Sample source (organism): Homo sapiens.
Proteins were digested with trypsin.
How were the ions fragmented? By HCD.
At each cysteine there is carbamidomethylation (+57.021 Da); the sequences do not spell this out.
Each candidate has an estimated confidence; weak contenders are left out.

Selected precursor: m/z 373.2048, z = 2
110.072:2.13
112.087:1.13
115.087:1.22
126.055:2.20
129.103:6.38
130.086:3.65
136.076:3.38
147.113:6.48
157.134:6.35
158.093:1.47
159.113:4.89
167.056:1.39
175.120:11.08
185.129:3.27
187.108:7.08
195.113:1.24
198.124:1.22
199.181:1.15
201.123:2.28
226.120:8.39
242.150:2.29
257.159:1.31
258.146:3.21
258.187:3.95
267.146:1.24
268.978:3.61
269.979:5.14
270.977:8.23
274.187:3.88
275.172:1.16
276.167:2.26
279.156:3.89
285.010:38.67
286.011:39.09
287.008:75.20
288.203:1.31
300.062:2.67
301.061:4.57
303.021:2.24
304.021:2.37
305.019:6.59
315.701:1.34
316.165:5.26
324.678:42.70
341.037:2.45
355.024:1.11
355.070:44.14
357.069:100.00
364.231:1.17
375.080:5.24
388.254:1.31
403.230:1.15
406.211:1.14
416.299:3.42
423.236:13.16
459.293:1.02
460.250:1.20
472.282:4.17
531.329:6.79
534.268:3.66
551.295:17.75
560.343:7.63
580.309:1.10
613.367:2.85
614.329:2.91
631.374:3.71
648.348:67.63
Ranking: {"PPQFTR": "98%"}
Molecular formula: C34H52N10O9 | Theoretical neutral mass: 744.3919 Da | Error: +4.3 ppm | Explained intensity: 27% | Protein: Eosinophil cationic protein (RNASE3, P12724) | Protein positions: 29-34
Marked peaks:
y1 175.12
y2 276.17
y3 423.24
y4 551.30
y5 648.35
y5^2 324.68
b2 195.11
y1-NH3 158.09
y3-NH3 406.21
y4-NH3 534.27
y4-H2O^2 267.15
y5-NH3^2 316.17
immonium R-NH3 112.09